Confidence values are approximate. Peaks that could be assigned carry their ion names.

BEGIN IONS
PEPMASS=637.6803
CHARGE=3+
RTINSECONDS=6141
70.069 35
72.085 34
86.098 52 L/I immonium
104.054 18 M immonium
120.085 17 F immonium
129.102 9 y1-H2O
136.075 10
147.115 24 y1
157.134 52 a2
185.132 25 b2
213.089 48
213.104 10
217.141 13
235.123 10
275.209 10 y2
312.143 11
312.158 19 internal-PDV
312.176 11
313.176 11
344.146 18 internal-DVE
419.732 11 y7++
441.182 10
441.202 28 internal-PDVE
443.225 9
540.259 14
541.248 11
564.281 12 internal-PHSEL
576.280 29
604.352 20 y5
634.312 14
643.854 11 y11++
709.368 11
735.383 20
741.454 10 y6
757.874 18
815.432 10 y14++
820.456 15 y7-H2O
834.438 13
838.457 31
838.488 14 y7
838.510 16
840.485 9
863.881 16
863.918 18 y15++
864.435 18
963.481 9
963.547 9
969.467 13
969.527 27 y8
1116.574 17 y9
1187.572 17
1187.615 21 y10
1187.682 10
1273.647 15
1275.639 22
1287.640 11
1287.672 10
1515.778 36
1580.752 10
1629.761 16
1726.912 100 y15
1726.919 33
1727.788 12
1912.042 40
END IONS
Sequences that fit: {"ALPDVEVAFMPHSELKK": 0.99}
Molecular formula: C87H139N21O25S
Precursor mass error: +11.4 ppm
From protein: D-ribose pyranase (rbsD, A5VIK0)

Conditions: Cells removed by repeated centrifugation and 0.45 µm filtration; vesicles pelleted by ultracentrifugation. Pellets lysed by pressure in n-propanol/ammonium bicarbonate; pressure-cycling trypsin digestion; C18 nano-LC 180 min gradient, TripleTOF 5600 data-dependent MS/MS. Sample details: organism: Lactobacillus reuteri; strain: ATCC 23272; material: cell pellet; time: 60 h growth; medium: MRS broth, anaerobic. The proteins underwent trypsin digestion. Acquisition instrument: TripleTOF 5600.